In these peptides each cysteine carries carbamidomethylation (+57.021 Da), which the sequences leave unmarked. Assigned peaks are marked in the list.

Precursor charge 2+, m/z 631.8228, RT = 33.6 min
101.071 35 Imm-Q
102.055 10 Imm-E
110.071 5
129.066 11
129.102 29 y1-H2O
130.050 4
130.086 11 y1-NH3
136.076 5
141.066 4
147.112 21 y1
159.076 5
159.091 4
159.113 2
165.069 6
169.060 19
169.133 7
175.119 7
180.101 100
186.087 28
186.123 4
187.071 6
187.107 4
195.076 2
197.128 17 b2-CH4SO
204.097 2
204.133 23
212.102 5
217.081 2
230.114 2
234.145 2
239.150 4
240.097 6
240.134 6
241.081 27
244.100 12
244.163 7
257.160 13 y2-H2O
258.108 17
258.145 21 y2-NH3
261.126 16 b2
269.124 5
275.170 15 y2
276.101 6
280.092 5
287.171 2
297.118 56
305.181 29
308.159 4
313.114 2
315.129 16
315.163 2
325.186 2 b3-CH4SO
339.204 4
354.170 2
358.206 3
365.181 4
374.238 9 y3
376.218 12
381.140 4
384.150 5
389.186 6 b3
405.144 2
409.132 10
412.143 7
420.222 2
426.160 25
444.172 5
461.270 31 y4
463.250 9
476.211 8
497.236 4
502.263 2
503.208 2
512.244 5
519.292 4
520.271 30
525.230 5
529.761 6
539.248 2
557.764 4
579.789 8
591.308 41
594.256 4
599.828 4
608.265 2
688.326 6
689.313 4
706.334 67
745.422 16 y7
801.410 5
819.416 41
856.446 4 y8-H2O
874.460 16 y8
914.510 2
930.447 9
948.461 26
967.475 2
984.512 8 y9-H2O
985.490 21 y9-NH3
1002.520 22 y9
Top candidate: LM[Oxidation]QENGISVQK (secure)
Modifications: oxidation on M2
Calculated mass: 1261.6336 Da
Precursor mass error: -2.0 ppm
Intensity explained: 27%
Bond coverage: 7 of 10
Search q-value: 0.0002
Residues whose order the peaks leave open: L1-M2, N5-I7
Looks chimeric with: EGQELDAGSATGK, charge 2, m/z 631.80; its peaks: b2 (187.07) | y2 (204.13) | y3 (305.18) | b3 (315.13) | y4 (376.22) | b4 (444.17) | y5 (463.25) | y6 (520.27) | y7 (591.31) | y8 (706.33) | y9 (819.42) | y10 (948.46)

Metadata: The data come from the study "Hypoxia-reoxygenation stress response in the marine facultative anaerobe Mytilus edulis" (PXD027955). organism=Mytilus edulis. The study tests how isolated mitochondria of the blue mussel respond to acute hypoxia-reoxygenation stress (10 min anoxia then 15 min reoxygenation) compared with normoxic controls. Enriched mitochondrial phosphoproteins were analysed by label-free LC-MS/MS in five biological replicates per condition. Sample conditions: material: digestive gland mitochondria; extract: phosphoprotein enrichment; treatment: normoxic control. The enzyme used for digestion was trypsin. Tandem mass spectra were obtained on Q Exactive.